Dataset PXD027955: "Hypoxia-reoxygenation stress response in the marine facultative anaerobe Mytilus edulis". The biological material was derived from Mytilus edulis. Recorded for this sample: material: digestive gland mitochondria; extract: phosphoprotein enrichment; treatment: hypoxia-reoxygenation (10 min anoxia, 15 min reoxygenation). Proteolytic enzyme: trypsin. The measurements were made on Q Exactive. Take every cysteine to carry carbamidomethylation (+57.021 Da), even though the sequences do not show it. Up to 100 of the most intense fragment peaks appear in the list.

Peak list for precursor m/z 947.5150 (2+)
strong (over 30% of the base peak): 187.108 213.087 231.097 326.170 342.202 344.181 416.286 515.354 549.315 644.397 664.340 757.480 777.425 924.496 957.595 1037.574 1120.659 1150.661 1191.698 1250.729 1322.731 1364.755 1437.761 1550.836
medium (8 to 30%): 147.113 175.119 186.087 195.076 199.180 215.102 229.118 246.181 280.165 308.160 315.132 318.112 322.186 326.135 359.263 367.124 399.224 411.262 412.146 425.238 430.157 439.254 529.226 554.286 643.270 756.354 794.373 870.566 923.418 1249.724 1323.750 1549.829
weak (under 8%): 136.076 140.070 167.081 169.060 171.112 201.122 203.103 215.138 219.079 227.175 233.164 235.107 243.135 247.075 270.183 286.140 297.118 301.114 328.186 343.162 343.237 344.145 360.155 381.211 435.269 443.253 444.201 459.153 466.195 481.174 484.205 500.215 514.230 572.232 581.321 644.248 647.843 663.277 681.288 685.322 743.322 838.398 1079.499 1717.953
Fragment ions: 147.113 -> y1 +K | 246.181 -> y2 +V | 359.263 -> y3 +L | 416.286 -> y4 +G | 515.354 -> y5 +V | 644.397 -> y6 +E | 757.480 -> y7 +I | 870.566 -> y8 +L | 957.595 -> y9 +S | 1120.659 -> y10 +Y | 1191.698 -> y11 +A | 1322.731 -> y12 +M | 1437.761 -> y13 +D | 1550.836 -> y14 +I | 231.097 -> b2 +ET | 344.181 -> b3 +L | 213.087 -> b2-H2O | 326.170 -> b3-H2O | 439.254 -> b4-H2O | 554.286 -> b5-H2O | 685.322 -> b6-H2O | 756.354 -> b7-H2O | 203.103 -> a2 | 171.112 -> GL internal | 199.180 -> LI-CO internal | 201.122 -> SL internal | 215.138 -> TL internal | 219.079 -> DM-CO internal | 227.175 -> LI internal | 229.118 -> ID internal | 235.107 -> AY internal | 243.135 -> IE internal | 247.075 -> DM internal | 270.183 -> VGL internal | 286.140 -> EVG internal | 318.112 -> DMA internal | 342.202 -> LID internal | 360.155 -> IDM internal | 399.224 -> IEVG internal | 443.253 -> TLID internal | 481.174 -> DMAY internal | 136.076 -> imm(Y)
Best hit: ETLIDMAYSLIEVGLVK, near certain
PTMs: none
Monoisotopic mass: 1893.0169 Da
Precursor mass error: -0.8 ppm
Bond coverage: 15 of 16
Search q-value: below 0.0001
Source protein: NAD-dependent epimerase/dehydratase domain-containing protein (MEDL_32712, A0A8S3SEA7)
Organism: Mytilus edulis
Observed mass: 1893.015 Da
Likely co-fragmented peptide: DVEGQDVLLFIDNIFR [z=2] - 175.119 -> y1 | 215.102 -> b2 | 322.186 -> y2 | 344.145 -> b3 | 435.269 -> y3 | 529.226 -> b5 | 549.315 -> y4 | 644.248 -> b6 | 664.340 -> y5 | 743.322 -> b7 | 777.425 -> y6 | 924.496 -> y7 | 1037.574 -> y8 | 1150.661 -> y9 | 1249.724 -> y10 | 1364.755 -> y11 | 1549.829 -> y13